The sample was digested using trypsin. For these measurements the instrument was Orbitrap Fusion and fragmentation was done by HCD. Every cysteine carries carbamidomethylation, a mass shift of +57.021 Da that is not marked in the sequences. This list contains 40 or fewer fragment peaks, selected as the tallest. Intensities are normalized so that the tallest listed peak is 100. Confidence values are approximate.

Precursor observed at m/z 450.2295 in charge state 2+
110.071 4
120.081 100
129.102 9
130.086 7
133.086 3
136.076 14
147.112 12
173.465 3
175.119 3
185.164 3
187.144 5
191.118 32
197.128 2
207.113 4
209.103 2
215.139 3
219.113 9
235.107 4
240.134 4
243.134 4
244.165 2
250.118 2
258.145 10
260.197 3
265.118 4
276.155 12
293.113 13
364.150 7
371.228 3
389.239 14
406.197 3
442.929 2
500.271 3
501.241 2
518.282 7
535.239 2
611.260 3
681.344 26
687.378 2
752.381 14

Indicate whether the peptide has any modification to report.
No.

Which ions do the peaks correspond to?
  120.081 Imm-F
  129.102 y1-H2O
  130.086 y1-NH3
  136.076 Imm-Y
  147.112 y1
  191.118 a2
  207.113 internal AY-CO
  215.139 internal EI-CO
  219.113 b2
  235.107 internal AY
  243.134 internal EI
  258.145 y2-H2O
  265.118 internal YE-CO
  276.155 y2
  293.113 internal YE
  364.150 internal AYE
  371.228 y3-H2O
  389.239 y3
  406.197 internal YEI
  500.271 y4-H2O
  518.282 y4
  535.239 internal YEIE
  681.344 y5
  752.381 y6

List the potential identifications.
FAYEIEK [0.99]

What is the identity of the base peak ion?
The peak at m/z 120.081 is assigned to Imm-F, which represents the immonium ion of phenylalanine.